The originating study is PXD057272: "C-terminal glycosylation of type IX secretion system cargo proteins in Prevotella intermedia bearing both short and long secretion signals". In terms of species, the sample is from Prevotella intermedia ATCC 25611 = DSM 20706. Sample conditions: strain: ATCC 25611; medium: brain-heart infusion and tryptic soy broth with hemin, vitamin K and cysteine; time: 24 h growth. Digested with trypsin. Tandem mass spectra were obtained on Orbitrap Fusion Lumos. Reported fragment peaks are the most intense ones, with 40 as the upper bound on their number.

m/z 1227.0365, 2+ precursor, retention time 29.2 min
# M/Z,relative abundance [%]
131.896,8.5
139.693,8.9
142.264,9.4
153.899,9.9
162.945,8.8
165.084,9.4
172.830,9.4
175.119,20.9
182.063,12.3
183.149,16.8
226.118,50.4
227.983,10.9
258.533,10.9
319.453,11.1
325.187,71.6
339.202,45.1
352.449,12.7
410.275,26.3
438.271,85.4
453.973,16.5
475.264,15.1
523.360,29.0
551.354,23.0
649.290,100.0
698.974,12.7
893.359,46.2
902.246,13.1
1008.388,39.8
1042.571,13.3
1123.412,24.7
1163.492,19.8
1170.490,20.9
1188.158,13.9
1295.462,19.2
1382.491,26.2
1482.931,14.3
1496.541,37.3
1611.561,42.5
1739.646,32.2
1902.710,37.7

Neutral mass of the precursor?
2452.058 Da, where the mass equals 2 times (m/z − 1.00728).

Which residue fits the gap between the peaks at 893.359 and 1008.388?
The peaks are 115.029 apart, matching aspartate (D) with residue mass 115.027.

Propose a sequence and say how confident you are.
LPQVIYKDNSGDDDEDSGNSER
Est. probability: 99%

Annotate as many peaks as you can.
175.119 y1 | 649.290 y6 | 893.359 y8 | 1008.388 y9 | 1123.412 y10 | 1295.462 y12 | 1382.491 y13 | 1496.541 y14 | 1611.561 y15 | 1739.646 y16 | 1902.710 y17 | 1170.490 y21 2+ | 339.202 b3 | 438.271 b4 | 551.354 b5 | 183.149 a2 | 410.275 a4 | 523.360 a5 | 226.118 int(PQ) | 325.187 int(PQV)

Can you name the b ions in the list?
b3, b4 and b5.